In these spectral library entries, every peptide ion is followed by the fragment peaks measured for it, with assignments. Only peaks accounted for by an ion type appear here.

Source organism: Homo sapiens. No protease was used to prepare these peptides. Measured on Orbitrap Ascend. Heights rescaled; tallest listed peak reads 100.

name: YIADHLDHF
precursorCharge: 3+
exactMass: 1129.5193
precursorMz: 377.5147
moz: [136.076,120.081,854.390,110.071,668.322,249.160,967.465,366.177,166.087,303.146,418.173,324.132,531.258]
intensity: [100,47,28,21,20,16,8,7,7,6,5,5,5]
ion: ["immonium Y","immonium F","y7","immonium H","y5","a2","y8","DHL internal","y1","y2","y3","ADH internal","y4"]
Match probability: 0.99

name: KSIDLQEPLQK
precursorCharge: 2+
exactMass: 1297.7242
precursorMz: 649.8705
moz: [1298.735,1170.638,485.309,129.102,970.520,1083.607,1024.567,855.495,814.432,1152.627,258.146,147.113,444.247,742.410,257.161,275.171,456.246,614.354,339.203,130.086,426.237,685.390,1135.608]
intensity: [100,13,9,9,6,6,6,5,5,5,2,2,2,2,2,2,2,2,1,1,1,1,1]
ion: ["p","y10","y4","y1-H2O","y8","y9","b9","y7","b7","b10","y2-NH3","y1","b4","y6","y2-H2O","y2","b8++","y5","PLQ internal","y1-NH3","b4-H2O","b6","b10-NH3"]
Match probability: 0.99

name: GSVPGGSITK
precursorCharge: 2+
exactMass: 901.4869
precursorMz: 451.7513
moz: [659.372,562.320,226.119,641.363,129.102,299.135,412.219,505.298,130.086,513.268,248.161,147.113,155.082,212.103]
intensity: [100,9,5,3,2,2,2,2,1,1,1,1,1,1]
ion: ["y7","y6","b3-H2O","y7-H2O","y1-H2O","PGGS internal","PGGSI internal","y5","y1-NH3","PGGSIT internal","y2","y1","PG internal","PGG internal"]
Match probability: 0.99

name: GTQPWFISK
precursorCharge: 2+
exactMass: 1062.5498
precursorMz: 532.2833
moz: [777.431,887.476,141.066,431.208,888.462,494.298,234.145,120.081,680.379,284.140,347.230,544.291,269.125,147.113,212.104,129.102,130.086,631.325,905.488,256.145,230.114,159.077,216.134,523.276]
intensity: [100,27,21,14,14,12,12,11,10,10,7,6,6,4,4,4,3,3,2,2,2,2,2,2]
ion: ["y6","y7-H2O","b2-H2O","PWF internal","y7-NH3","y4","y2","immonium F","y5","PW internal","y3","PWFI internal","b3-H2O","y1","TQ-H2O internal","y1-H2O","y1-NH3","PWFIS internal","y7","PW-CO internal","TQ internal","b2","y2-H2O","p-H2O++"]
Match probability: 0.99

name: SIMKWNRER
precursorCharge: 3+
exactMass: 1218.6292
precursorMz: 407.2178
moz: [1019.520,173.129,888.480,1002.495,760.386,1219.637,1132.605,743.359,871.458,175.119,557.278,201.124,260.143]
intensity: [100,29,18,9,9,7,7,7,5,4,1,1,1]
ion: ["y7","a2","y6","y7-NH3","b6","p","y8","b6-NH3","y6-NH3","y1","y4-NH3","b2","MK internal"]
Match probability: 0.99